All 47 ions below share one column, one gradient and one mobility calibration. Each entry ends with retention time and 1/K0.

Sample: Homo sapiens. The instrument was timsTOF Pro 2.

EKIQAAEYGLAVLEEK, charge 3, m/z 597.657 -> 1/K0 0.918, RT 70.9 min
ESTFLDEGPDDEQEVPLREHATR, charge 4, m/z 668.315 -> 1/K0 0.940, RT 59.2 min
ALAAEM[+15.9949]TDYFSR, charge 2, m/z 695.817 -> 1/K0 1.000, RT 55.9 min
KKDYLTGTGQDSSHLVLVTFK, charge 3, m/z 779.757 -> 1/K0 0.953, RT 61.2 min
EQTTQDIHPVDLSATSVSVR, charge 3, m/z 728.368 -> 1/K0 0.949, RT 61.3 min
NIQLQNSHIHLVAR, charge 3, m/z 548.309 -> 1/K0 0.848, RT 48.5 min
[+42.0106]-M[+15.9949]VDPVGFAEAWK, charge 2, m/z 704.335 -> 1/K0 1.003, RT 90.9 min
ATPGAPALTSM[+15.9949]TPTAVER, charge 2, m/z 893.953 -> 1/K0 1.133, RT 55.5 min
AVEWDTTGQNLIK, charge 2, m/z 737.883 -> 1/K0 1.040, RT 65.6 min
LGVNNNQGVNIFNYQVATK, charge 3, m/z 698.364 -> 1/K0 0.929, RT 75.7 min
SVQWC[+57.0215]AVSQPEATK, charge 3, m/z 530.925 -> 1/K0 0.866, RT 53.0 min
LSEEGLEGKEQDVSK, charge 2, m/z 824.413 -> 1/K0 1.101, RT 37.7 min
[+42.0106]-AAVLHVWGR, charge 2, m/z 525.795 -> 1/K0 0.888, RT 74.3 min
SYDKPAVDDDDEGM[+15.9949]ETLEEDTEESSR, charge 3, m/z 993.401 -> 1/K0 1.045, RT 53.6 min
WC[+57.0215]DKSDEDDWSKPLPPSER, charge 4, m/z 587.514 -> 1/K0 0.926, RT 51.9 min
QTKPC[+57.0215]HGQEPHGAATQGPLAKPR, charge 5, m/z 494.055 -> 1/K0 0.867, RT 14.0 min
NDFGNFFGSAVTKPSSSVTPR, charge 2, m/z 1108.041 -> 1/K0 1.239, RT 71.3 min
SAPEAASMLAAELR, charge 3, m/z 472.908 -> 1/K0 0.840, RT 73.4 min
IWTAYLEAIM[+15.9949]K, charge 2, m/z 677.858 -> 1/K0 0.978, RT 80.5 min
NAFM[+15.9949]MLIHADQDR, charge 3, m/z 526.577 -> 1/K0 0.847, RT 63.8 min
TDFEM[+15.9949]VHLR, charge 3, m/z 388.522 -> 1/K0 0.737, RT 46.6 min
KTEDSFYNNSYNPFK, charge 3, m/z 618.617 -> 1/K0 0.869, RT 61.6 min
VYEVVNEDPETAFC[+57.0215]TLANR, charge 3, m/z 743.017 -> 1/K0 0.996, RT 80.9 min
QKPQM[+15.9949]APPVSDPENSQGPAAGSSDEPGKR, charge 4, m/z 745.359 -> 1/K0 0.987, RT 35.1 min
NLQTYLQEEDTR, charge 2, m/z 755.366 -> 1/K0 1.047, RT 57.8 min
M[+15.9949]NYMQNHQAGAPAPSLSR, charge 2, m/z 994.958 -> 1/K0 1.167, RT 39.5 min
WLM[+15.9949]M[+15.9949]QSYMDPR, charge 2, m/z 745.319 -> 1/K0 1.031, RT 58.7 min
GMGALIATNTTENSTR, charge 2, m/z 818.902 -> 1/K0 1.152, RT 53.9 min
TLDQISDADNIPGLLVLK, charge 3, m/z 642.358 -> 1/K0 0.938, RT 93.3 min
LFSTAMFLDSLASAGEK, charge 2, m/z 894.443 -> 1/K0 1.133, RT 97.1 min
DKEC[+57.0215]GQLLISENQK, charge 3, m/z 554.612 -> 1/K0 0.858, RT 42.8 min
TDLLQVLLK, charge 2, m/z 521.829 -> 1/K0 0.878, RT 90.7 min
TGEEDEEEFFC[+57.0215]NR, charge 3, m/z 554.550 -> 1/K0 0.834, RT 57.6 min
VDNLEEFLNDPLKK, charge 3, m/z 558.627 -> 1/K0 0.873, RT 77.6 min
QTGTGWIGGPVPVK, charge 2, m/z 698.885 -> 1/K0 1.004, RT 62.5 min
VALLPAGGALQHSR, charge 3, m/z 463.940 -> 1/K0 0.864, RT 54.5 min
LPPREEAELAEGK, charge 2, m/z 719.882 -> 1/K0 1.025, RT 38.9 min
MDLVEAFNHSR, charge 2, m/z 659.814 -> 1/K0 1.015, RT 60.7 min
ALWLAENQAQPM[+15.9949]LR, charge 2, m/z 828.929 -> 1/K0 1.098, RT 69.2 min
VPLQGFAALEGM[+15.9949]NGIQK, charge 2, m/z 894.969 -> 1/K0 1.134, RT 73.7 min
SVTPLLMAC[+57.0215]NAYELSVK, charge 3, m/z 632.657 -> 1/K0 0.878, RT 86.3 min
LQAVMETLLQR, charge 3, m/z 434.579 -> 1/K0 0.788, RT 73.7 min
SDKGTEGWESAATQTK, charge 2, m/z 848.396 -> 1/K0 1.075, RT 36.1 min
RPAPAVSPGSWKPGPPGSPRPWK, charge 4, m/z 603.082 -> 1/K0 0.925, RT 53.0 min
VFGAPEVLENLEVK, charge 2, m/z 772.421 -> 1/K0 1.068, RT 85.6 min
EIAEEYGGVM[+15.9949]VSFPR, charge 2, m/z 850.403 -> 1/K0 1.086, RT 72.5 min
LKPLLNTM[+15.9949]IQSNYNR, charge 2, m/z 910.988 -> 1/K0 1.145, RT 55.9 min